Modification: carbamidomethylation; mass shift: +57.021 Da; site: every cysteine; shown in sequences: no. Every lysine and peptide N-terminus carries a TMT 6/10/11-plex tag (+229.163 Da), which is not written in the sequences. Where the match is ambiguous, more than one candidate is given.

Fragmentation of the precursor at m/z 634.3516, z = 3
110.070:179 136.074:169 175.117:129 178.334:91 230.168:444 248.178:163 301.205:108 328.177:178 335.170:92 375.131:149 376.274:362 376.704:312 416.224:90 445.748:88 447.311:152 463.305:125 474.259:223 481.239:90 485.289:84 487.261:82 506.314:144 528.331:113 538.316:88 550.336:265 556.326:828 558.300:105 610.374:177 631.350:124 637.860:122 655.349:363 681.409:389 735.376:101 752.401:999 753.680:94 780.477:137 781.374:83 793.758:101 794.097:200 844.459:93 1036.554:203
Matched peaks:
- 175.117: y1
- 416.224: y4
- 487.261: y5
- 558.300: y6
- 655.349: y7
- 328.177: y7++
- 752.401: y8
- 376.704: y8++
- 301.205: b1
- 485.289: b3
- 556.326: b4
- 1036.554: b10
- 735.376: y8-NH3
- 538.316: b4-H2O
- 528.331: a4
- 481.239: internal PPGTGA
- 230.168: cleaved tag
Putative peptide: APSAPPGTGALPPAAPSGR [99%]
Modified residues: only the fixed ones | Molecular formula: C81[13C]4H138N23[15N]O25 | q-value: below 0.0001 | Protein match: Probable E3 ubiquitin-protein ligase IRF2BPL (IRF2BPL, Q9H1B7) | Residues: 517-535 | Organism: Homo sapiens | Measured neutral mass: 1900.033 Da | Stretches of unproven order: P2-S3, P5-A10, P16-G18

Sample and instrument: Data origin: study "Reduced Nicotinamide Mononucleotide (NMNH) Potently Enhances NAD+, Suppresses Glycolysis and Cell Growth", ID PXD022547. Sample source (organism): Homo sapiens. Experimental condition: material: cultured cells. The digestion used trypsin. Instrument: Orbitrap Fusion Lumos, HCD.